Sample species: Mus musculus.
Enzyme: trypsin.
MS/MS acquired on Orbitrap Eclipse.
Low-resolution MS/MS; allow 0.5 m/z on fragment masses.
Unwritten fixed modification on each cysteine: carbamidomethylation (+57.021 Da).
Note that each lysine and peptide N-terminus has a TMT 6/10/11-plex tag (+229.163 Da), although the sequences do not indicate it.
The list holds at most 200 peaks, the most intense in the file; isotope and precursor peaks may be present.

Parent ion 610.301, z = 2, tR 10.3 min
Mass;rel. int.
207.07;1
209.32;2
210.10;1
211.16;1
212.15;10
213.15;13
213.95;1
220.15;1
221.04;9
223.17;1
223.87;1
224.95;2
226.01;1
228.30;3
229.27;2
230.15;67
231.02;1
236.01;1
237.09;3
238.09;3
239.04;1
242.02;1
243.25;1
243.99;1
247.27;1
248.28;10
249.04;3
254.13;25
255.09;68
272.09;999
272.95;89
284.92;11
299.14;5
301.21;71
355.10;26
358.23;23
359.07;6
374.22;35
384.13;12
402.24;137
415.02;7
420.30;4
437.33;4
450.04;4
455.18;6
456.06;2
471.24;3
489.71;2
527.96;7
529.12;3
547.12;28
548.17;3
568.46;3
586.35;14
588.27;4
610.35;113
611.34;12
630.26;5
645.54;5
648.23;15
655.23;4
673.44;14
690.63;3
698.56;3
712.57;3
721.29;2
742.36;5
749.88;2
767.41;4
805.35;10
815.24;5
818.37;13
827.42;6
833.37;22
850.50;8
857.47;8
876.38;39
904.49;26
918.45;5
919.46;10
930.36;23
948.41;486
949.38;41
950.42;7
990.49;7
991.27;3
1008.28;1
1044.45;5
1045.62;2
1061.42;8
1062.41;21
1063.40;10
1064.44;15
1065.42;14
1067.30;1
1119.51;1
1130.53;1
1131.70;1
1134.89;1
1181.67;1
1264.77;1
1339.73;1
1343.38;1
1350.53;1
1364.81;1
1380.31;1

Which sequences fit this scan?
ATPSSCDPR
Conf.: 99%

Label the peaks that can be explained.
272.09 (y2) | 547.12 (y4) | 301.21 (b1) | 402.24 (b2) | 833.37 (b6) | 948.41 (b7) | 254.13 (y2-H2O) | 255.09 (y2-NH3) | 930.36 (b7-H2O) | 374.22 (a2) | 548.17 (y4 13C) | 949.38 (b7 13C)

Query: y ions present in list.
y2 and y4.

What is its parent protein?
Cathepsin W (Ctsw, P56203), residues 277 to 285.

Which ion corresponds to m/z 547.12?
Identity of m/z 547.12: y4 - the last 4 residues (CDPR), charge 1+.